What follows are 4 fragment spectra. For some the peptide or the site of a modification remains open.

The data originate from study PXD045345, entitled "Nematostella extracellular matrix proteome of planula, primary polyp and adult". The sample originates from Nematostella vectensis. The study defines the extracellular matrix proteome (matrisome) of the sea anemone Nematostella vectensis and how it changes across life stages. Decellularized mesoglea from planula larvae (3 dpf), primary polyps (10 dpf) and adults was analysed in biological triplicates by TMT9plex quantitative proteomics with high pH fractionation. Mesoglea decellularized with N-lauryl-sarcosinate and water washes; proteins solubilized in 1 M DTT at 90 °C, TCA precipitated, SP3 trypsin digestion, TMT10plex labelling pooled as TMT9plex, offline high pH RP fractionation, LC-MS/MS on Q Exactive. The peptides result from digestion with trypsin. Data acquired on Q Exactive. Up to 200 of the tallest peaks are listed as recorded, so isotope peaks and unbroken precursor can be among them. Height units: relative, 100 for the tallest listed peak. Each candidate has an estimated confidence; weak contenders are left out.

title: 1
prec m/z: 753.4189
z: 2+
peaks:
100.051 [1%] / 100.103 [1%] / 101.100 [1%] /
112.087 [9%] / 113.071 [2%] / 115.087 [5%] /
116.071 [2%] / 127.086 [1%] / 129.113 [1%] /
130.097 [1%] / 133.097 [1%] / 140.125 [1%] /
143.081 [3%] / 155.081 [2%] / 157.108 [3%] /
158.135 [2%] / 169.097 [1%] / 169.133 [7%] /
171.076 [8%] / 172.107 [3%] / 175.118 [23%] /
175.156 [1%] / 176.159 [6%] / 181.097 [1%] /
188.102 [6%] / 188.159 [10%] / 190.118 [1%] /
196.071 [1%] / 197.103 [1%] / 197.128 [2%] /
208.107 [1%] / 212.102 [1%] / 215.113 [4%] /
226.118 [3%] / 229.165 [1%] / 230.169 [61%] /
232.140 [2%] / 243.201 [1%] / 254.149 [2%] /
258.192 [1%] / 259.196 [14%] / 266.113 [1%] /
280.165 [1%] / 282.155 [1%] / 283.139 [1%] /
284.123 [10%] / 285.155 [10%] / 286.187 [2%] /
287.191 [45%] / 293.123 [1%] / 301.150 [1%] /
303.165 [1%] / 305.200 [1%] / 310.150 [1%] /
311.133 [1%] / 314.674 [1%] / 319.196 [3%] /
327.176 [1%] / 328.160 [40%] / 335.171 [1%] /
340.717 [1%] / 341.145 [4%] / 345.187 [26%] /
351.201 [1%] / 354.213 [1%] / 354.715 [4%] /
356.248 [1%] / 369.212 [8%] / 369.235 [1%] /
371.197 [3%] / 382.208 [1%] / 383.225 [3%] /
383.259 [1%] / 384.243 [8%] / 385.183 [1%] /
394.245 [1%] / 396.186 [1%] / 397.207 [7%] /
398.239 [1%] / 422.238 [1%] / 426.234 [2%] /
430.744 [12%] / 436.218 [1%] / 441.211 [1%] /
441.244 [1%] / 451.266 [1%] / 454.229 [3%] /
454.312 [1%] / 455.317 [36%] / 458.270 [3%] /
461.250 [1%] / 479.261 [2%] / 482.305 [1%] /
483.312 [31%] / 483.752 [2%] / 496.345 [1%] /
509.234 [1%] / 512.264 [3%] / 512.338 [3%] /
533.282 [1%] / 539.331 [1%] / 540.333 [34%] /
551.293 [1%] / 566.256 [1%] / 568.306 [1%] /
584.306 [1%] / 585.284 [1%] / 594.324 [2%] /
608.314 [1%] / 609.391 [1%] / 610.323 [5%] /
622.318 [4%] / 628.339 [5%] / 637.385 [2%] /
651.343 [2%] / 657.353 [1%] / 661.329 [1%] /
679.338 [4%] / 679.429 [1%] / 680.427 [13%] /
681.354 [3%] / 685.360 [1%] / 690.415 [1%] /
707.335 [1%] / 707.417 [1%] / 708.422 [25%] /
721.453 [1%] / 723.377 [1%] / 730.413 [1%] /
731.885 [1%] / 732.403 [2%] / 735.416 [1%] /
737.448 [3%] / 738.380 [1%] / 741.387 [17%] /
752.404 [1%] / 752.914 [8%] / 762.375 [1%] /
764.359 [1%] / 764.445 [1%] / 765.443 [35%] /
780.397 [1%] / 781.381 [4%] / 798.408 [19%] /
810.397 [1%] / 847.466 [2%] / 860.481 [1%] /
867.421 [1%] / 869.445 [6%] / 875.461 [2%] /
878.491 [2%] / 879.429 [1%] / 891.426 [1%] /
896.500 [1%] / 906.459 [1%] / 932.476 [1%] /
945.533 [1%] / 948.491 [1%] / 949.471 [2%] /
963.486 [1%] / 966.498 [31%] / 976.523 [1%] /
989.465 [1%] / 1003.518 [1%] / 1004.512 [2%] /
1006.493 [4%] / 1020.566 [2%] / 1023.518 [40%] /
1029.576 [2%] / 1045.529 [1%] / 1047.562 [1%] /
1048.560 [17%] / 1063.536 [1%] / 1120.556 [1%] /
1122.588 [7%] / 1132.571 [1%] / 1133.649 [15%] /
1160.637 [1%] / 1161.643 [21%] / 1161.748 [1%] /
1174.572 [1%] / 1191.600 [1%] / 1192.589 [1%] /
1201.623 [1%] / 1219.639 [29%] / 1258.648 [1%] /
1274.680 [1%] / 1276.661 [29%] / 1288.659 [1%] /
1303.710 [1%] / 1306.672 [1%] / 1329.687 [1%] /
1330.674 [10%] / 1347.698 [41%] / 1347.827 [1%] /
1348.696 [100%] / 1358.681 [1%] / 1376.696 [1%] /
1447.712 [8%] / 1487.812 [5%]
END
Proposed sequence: [TMT6plex]-GPVGPAGP[Oxidation]P[Oxidation]GLP[Oxidation]GR
Confidence in the match: 75%
Other candidates: none close
Peak labels: 230.17 cleaved tag, 287.19 b1, 1023.52 y11, 328.16 y3-17, 455.32 a3, 765.44 b7, 540.33 b4, 966.50 y10, 483.31 b3, 1219.64 y13, 345.19 y3, 708.42 b6, 175.12 y1, 1161.64 b11, 798.41 y8, 741.39 y7, 1048.56 b10, 1133.65 a11, 259.20 a1, 680.43 a6, 284.12 internal-GP[Oxidation]P[Oxidation], 112.09 imm R-17, 171.08 internal-GP[Oxidation], 384.24 b2, 397.21 internal-P[Oxidation]P[Oxidation]GL, 169.13 internal-PV-28, 1122.59 y12, 869.45 y9, 610.32 y13^2, 628.34 y6, 341.15 internal-GP[Oxidation]P[Oxidation]G, 781.38 y8-17, 1006.49 y11-17, 215.11 y2-17, 157.11 y1-18, 454.23 internal-P[Oxidation]GLP[Oxidation]G, 458.27 y4, 512.34 a4, 143.08 internal-GP[Oxidation]-28, 371.20 y7^2, 512.26 y11^2, 226.12 internal-GPA, 737.45 a7, 637.39 b5, 483.75 y10^2, 878.49 b8, 949.47 y10-17, 155.08 internal-GP, 197.13 internal-PV, 254.15 internal-PVG, 232.14 y2, 479.26 internal-PVGPAG, 1020.57 a10, 283.14 internal-GPAG, 127.09 internal-GP-28, 509.23 internal-PAGP[Oxidation]P[Oxidation]G, 441.24 y4-17, 422.24 internal-PVGPA, 860.48 b8-18, 129.11 imm R, 356.25 a2, 327.18 y3-18, 609.39 a5, 690.42 b6-18, 351.20 internal-PVGP, 169.10 internal-PA, 1274.68 b12

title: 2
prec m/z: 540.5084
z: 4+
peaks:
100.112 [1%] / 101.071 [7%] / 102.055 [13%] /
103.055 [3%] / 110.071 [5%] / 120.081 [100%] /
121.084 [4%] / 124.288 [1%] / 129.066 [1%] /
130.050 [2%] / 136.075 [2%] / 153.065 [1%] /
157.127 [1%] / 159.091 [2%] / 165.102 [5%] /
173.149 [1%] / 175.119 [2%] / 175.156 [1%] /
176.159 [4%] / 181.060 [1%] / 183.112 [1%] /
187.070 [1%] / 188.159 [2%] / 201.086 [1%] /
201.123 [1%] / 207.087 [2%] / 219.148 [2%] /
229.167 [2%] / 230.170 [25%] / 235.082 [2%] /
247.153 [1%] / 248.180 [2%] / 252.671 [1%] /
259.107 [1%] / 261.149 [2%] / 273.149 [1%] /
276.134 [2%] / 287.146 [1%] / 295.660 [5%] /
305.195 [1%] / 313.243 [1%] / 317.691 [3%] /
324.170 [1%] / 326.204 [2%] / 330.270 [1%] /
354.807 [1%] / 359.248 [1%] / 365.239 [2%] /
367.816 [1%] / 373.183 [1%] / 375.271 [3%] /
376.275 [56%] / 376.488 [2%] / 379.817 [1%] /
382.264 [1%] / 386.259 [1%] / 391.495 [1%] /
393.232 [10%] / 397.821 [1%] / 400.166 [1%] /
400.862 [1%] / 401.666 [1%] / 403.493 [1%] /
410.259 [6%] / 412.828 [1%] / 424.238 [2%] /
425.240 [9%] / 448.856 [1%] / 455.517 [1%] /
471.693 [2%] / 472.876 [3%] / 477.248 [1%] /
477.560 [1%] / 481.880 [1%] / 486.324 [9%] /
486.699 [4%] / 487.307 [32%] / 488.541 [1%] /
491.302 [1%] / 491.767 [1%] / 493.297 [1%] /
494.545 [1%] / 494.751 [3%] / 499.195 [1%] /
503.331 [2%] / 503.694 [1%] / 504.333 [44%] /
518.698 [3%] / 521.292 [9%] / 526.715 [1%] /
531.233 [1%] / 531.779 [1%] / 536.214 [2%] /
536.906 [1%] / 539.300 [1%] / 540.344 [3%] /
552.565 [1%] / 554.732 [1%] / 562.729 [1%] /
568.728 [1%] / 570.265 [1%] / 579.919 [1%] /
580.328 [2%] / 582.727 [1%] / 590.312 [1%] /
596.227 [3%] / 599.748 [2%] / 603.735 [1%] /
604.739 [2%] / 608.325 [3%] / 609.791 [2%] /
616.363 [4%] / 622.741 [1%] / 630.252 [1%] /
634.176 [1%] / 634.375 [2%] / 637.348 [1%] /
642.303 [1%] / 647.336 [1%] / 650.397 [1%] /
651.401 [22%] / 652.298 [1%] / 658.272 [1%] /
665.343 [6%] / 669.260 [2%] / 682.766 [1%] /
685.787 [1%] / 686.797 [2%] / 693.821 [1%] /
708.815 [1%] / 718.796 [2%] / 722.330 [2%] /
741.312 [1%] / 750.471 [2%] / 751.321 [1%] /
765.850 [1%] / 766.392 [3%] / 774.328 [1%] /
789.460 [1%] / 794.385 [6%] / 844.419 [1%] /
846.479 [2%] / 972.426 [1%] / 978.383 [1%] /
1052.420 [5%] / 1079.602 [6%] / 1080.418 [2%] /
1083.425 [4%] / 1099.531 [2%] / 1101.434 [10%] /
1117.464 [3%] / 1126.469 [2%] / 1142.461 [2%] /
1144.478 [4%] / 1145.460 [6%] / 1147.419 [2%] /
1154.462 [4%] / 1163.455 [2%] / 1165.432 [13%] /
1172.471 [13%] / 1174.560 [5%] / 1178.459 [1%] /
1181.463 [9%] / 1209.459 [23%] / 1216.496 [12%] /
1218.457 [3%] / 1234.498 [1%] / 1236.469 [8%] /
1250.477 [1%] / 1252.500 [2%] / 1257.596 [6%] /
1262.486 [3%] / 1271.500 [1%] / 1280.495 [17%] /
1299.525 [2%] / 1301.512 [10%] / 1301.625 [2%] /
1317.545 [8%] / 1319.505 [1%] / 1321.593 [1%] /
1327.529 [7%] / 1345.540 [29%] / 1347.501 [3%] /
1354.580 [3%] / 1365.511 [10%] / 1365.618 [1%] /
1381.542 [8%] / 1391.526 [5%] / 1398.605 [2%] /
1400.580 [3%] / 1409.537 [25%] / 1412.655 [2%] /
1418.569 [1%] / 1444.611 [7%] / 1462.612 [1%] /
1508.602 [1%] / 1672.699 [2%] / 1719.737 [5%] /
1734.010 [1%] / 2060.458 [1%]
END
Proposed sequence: unidentified

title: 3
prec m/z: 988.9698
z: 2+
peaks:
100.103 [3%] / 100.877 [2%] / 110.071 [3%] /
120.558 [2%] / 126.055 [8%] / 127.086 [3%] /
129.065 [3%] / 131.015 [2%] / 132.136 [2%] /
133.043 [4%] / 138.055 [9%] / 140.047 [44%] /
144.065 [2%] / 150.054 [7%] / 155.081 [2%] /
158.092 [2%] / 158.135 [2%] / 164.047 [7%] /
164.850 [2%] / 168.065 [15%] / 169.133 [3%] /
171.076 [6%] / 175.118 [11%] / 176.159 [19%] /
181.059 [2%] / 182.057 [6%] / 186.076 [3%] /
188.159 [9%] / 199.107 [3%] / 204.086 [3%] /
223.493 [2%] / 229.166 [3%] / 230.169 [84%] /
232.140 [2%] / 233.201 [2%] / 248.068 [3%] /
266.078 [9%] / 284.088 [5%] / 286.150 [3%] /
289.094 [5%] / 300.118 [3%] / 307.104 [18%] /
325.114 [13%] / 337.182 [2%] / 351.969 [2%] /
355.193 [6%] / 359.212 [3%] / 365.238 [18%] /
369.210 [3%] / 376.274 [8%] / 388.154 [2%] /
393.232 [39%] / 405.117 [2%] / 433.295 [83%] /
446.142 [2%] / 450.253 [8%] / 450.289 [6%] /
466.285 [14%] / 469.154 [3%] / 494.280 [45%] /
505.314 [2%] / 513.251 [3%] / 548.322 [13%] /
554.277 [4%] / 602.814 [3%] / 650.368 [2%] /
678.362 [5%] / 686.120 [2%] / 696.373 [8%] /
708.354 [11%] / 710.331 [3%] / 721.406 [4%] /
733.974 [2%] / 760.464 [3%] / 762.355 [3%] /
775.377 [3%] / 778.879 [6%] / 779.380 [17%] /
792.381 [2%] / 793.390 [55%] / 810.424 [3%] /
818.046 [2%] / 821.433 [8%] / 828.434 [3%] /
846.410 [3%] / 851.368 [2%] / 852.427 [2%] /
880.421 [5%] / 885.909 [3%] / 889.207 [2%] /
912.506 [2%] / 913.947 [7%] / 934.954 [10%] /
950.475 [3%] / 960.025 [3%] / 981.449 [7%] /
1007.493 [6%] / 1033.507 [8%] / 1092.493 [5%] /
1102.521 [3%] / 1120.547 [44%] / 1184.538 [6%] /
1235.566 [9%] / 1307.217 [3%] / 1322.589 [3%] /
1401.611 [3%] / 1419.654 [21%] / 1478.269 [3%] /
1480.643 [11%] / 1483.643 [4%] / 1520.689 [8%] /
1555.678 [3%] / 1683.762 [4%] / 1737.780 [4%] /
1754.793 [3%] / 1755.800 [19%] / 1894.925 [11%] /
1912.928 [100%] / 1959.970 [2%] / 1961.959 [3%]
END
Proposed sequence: [TMT6plex]-YTPSN[Deamidated]SM[Oxidation]ELC[Carbamidomethyl]DGK[TMT6plex]
Confidence in the match: 99%
Other candidates: none close
Matched intensity: 47%
Source protein: Laminin G domain-containing protein (NEMVEDRAFT_v1g110991, A7SAH0)
Order not shown by the fragments: P3-S4
Peak labels: 230.17 cleaved tag, 433.30 y2, 793.39 b5, 494.28 b2, 1120.55 y8-64, 393.23 b1, 1419.65 y11-64, 365.24 a1, 466.29 a2, 548.32 y3, 1480.64 b11-64, 708.35 y4, 1235.57 y9-64, 821.43 y5, 1033.51 y7-64, 376.27 y1, 1184.54 y8, 678.36 b4, 1092.49 b8-64, 880.42 b6, 133.04 imm C(cam), 1483.64 y11, 300.12 internal-PSN[Deamidated], 950.48 y6, 775.38 b5-18, 650.37 a4, 852.43 a6

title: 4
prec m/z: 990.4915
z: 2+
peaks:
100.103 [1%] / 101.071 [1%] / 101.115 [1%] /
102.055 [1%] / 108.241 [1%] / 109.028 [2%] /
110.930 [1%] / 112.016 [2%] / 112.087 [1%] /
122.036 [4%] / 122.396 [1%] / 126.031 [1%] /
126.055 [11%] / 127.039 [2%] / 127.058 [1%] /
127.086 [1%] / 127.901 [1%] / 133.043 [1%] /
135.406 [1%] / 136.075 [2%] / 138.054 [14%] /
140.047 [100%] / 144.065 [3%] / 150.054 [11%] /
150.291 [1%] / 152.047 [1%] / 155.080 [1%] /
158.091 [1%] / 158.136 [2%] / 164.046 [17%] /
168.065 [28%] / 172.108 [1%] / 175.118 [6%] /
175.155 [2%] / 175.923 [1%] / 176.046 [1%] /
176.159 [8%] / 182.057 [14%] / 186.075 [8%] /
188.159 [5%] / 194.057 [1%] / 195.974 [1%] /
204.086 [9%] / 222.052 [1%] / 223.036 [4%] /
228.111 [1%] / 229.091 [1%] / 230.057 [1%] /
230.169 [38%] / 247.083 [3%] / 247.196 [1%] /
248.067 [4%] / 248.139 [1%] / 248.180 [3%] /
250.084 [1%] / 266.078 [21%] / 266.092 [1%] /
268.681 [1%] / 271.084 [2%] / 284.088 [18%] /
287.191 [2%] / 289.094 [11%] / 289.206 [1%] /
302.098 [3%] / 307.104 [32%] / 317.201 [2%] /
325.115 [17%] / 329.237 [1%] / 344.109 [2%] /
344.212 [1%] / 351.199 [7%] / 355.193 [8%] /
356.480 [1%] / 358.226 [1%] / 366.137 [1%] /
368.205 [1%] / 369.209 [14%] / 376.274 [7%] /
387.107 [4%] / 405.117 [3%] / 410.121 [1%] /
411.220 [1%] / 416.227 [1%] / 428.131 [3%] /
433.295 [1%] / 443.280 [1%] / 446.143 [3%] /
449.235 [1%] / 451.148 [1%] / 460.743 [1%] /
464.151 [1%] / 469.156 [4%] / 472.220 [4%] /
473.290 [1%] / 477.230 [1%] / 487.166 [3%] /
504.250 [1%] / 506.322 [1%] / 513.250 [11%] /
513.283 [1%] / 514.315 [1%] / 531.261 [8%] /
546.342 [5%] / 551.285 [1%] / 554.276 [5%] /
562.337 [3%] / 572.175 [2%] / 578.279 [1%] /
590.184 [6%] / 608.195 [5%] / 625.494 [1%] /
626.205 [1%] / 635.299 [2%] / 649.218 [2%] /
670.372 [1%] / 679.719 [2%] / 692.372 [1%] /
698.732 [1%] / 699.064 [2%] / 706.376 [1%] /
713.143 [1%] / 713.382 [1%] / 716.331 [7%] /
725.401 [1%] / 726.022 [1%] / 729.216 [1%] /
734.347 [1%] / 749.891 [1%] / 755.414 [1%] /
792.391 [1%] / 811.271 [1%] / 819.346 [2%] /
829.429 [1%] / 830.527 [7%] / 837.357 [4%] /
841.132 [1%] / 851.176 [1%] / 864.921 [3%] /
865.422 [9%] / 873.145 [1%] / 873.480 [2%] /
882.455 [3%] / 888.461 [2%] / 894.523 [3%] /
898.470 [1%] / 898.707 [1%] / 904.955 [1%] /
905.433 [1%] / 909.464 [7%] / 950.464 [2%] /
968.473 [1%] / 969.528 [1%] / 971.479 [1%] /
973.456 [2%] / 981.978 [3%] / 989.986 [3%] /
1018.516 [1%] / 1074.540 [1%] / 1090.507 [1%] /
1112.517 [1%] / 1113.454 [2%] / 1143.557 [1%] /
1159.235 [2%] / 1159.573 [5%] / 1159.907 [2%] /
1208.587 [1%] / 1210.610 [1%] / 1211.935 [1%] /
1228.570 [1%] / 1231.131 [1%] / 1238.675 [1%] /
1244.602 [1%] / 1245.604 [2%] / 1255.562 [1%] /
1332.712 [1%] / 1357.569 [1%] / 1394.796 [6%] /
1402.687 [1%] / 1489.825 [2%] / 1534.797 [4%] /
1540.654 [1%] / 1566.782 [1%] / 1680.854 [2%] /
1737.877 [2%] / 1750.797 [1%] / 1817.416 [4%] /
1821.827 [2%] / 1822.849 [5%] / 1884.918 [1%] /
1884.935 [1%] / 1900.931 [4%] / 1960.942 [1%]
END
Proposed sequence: [TMT6plex]-SC[Carbamidomethyl]TGVGNGQYYGEK[TMT6plex] with an M+2 precursor
Confidence in the match: 75%
Other candidates: none close
Peak labels: 230.17 cleaved tag, 376.27 y1, 562.34 y3, 1245.60 y9 isotope, 635.30 b4, 317.20 b1, 888.46 y5, 136.08 imm Y, 725.40 y4, 578.28 b3, 1090.51 b9, 477.23 b2, 1244.60 y9, 905.43 b7, 449.24 a2, 133.04 imm C(cam), 289.21 a1, 101.07 imm Q, 102.06 imm E